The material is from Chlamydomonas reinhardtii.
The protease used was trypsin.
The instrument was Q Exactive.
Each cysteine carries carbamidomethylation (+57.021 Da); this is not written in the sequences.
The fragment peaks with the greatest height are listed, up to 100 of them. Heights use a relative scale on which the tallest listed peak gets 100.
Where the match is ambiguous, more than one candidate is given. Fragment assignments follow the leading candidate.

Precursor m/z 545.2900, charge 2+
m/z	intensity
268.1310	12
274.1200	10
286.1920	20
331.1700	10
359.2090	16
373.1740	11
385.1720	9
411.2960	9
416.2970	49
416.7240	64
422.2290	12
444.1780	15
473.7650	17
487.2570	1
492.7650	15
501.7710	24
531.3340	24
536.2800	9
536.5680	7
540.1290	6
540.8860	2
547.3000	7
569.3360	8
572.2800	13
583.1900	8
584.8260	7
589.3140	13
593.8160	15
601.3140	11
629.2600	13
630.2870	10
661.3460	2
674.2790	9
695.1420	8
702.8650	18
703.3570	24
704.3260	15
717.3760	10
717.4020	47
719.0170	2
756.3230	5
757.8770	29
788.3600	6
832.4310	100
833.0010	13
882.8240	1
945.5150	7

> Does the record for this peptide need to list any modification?
Nope.

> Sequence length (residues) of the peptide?
It has 9 residues.

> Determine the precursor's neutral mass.
In daltons, 1088.565, from (m/z − 1.00728) × 2.

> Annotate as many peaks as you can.
  832.4310 y6
  416.7240 y6²⁺
  416.2970 y3
  717.4020 y5
  531.3340 y4
  501.7710 y8²⁺
  286.1920 y2-NH3
  359.2090 y5²⁺
  492.7650 y8-H2O²⁺
  373.1740 b4
  674.2790 b6
  536.2800 precursor-H2O²⁺
  945.5150 y7

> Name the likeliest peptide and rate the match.
SGIDWDLRK (0.99)